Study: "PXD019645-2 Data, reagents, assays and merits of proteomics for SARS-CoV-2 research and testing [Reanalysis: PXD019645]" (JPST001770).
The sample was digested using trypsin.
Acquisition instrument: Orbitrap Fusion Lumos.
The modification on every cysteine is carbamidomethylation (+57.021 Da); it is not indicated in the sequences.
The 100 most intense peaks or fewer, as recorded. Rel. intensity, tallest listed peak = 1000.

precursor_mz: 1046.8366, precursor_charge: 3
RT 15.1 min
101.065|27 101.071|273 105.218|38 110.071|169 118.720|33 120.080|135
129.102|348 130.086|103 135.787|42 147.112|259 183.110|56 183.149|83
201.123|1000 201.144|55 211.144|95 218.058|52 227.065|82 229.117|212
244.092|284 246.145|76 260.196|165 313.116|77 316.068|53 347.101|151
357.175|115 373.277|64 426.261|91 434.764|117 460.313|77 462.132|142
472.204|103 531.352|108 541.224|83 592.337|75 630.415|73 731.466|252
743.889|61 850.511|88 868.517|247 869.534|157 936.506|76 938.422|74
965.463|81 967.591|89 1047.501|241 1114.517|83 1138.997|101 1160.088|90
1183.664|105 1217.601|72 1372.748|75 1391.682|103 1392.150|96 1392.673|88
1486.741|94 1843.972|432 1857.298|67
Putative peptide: DLQDSFDCGEKPLFDSTTDVHTVASLLK
Estimated probability: 0.99
Not ruled out: none found
PTMs: only the fixed ones
Share of listed intensity explained: 70%
Cleavages seen: 15 of 27
Labelled peaks:
147.112 → y1
260.196 → y2
373.277 → y3
460.313 → y4
531.352 → y5
630.415 → y6
731.466 → y7
868.517 → y8
434.764 → y8^2+
967.591 → y9
1183.664 → y11
592.337 → y11^2+
743.889 → y14^2+
1843.972 → y17
229.117 → b2
357.175 → b3
472.204 → b4
129.102 → y1-18
130.086 → y1-17
850.511 → y8-18
541.224 → b5-18
201.123 → a2
183.149 → internal-PL-28
211.144 → internal-PL
218.058 → internal-CG
244.092 → internal-QD
347.101 → internal-CGE
101.071 → imm. Q
110.071 → imm. H
120.080 → imm. F